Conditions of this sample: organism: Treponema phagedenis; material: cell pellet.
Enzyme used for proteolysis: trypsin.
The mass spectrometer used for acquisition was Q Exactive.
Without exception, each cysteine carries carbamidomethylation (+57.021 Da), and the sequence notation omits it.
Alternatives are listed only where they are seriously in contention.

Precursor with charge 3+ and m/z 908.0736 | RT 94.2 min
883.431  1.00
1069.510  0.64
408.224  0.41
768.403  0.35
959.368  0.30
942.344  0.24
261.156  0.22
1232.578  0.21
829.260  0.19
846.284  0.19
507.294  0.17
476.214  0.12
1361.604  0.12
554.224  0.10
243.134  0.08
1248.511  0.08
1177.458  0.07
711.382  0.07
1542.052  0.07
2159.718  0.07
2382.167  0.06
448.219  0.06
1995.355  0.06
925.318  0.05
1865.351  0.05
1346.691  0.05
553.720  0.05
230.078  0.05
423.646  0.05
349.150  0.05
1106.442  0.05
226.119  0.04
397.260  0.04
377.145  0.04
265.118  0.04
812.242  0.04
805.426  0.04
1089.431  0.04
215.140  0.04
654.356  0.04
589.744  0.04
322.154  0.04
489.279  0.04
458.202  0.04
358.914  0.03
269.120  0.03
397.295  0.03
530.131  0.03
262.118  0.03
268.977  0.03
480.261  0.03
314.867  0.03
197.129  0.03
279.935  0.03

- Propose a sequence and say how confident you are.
  SDDNDGGNALFAALEYWN[+0.9840]GGFVFNK, probability 99%

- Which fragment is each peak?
  y8+ (883.43); y9+ (1069.51); y3+ (408.22); y7+ (768.40); b10+ (959.37); b10-NH3+ (942.34); y2+ (261.16); y10+ (1232.58); b9-NH3+ (829.26); b9+ (846.28); y4+ (507.29); b14+ (1361.60); internal-LE (243.13); b13+ (1248.51); y6+ (711.38); internal-DN (230.08); b11+ (1106.44); internal-N[+0.9840]GGF (377.15); internal-LE-CO (215.14); y5+ (654.36); y4-H2O+ (489.28); b5-NH3+ (530.13); internal-FN (262.12)